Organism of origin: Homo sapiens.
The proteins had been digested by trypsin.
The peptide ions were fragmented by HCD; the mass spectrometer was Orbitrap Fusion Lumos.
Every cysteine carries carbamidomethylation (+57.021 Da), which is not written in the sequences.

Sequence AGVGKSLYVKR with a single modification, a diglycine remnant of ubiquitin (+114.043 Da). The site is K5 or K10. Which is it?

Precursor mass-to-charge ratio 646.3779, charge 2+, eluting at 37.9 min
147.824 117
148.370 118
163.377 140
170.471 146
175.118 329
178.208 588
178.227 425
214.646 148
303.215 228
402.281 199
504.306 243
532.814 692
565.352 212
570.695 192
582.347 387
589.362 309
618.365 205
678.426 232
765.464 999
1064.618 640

K5 is the modified position, so the peptide reads AGVGK[GG]SLYVKR. Putting the modification on K5 matches y2 at 303.215, y5 at 678.426 and y6 at 765.464; putting it on K10 does not.

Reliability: 99%
Peak identities:
| m/z | ion |
|---|---|
| 175.118 | y1 |
| 303.215 | y2 |
| 402.281 | y3 |
| 504.306 | y7^2 |
| 532.814 | y8^2 |
| 565.352 | y4 |
| 582.347 | y9^2 |
| 678.426 | y5 |
| 765.464 | y6 |
| 1064.618 | y8 |